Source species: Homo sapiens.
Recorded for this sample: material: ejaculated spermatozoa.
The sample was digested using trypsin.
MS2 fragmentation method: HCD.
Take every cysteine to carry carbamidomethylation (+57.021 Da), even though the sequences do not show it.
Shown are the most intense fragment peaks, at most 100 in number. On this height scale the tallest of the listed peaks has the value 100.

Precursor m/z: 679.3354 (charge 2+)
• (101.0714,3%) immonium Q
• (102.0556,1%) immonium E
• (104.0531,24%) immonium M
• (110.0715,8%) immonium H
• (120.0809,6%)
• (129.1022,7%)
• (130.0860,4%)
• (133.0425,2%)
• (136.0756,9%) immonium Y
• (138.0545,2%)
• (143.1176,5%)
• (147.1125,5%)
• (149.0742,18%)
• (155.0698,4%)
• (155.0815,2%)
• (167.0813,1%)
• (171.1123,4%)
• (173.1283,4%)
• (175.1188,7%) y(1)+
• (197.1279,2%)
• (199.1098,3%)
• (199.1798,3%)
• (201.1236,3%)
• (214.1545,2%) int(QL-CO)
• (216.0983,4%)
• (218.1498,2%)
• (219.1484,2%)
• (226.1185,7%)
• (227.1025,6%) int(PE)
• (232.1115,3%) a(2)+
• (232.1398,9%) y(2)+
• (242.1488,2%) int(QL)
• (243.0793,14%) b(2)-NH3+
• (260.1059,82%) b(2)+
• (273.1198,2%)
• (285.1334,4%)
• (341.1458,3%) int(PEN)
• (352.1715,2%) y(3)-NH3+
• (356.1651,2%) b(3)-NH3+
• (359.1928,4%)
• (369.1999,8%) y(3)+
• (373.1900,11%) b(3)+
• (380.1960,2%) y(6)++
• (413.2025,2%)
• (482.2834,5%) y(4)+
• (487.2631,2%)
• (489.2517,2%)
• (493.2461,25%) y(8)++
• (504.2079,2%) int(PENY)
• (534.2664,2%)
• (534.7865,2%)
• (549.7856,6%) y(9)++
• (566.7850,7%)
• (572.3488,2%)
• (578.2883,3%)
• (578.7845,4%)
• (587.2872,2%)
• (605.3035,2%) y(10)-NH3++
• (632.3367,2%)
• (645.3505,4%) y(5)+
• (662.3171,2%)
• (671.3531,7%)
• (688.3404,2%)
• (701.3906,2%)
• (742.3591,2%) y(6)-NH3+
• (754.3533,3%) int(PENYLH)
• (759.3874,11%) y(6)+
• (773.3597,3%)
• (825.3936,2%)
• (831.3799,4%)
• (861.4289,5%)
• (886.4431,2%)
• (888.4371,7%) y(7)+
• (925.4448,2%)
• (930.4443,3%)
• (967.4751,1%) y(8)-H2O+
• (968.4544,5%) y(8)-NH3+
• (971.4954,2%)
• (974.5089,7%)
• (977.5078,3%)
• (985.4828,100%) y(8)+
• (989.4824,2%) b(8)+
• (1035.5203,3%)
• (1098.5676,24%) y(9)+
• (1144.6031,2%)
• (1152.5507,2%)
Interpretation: MQLPENYLHGR [99%]
Modifications: none
Theoretical neutral mass: 1356.6609 Da
From protein: Tripartite motif-containing protein 42 (TRIM42, Q8IWZ5)
Protein positions: 203-213
Measured neutral mass: 1356.656 Da
Residues the ladder does not order: M1-Q2